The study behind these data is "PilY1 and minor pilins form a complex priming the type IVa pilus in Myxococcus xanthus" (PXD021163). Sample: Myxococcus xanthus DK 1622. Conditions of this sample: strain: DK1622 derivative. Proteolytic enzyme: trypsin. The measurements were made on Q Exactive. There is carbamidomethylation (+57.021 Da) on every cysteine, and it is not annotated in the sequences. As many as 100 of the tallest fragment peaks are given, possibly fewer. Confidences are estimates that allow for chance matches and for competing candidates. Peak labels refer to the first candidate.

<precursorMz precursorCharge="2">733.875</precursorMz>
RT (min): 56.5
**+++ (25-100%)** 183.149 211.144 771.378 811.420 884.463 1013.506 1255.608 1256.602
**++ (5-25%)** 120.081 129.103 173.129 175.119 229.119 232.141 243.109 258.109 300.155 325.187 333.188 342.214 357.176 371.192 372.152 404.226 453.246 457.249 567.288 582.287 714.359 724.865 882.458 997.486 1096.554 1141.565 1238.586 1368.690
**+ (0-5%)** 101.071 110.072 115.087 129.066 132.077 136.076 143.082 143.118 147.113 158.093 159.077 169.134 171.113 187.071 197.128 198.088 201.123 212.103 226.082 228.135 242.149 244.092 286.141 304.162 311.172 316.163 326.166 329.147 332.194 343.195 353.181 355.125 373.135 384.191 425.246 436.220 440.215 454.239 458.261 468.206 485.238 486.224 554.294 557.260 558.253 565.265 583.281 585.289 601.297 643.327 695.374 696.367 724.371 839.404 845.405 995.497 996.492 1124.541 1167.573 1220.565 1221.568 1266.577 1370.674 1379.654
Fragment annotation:
m/z 158.09: y1-NH3
m/z 175.12: y1
m/z 201.12: a2
m/z 229.12: b2
m/z 232.14: y2
m/z 242.15: internal AAV
m/z 258.11: internal DAA
m/z 286.14: internal AVD
m/z 300.16: b3
m/z 343.20: a4
m/z 353.18: b4-H2O
m/z 357.18: internal DAAV
m/z 371.19: b4
m/z 457.25: y5
m/z 585.29: b6
m/z 643.33: y6
m/z 724.87: prec-H2O++
m/z 811.42: y8
m/z 882.46: y9
m/z 997.49: y10
m/z 1096.55: y11
Shortlist:
#1 LDAAVDAPAWPGAGR - 99%
Explained intensity: 23%
Bond coverage: 10 of 14
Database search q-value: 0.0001
Order taken from the database: L1-D2, P8-A9, P11-A13
Likely also present: PINQELGFYATGR [z=2] - b2 211.14, b3 325.19, y3 333.19, y4 404.23, b4 453.25, y5 567.29, b5 582.29, b6 695.37, y6 714.36, y7 771.38, y8 884.46, y9 1013.51, y10 1141.57, y11 1255.61, y12 1368.69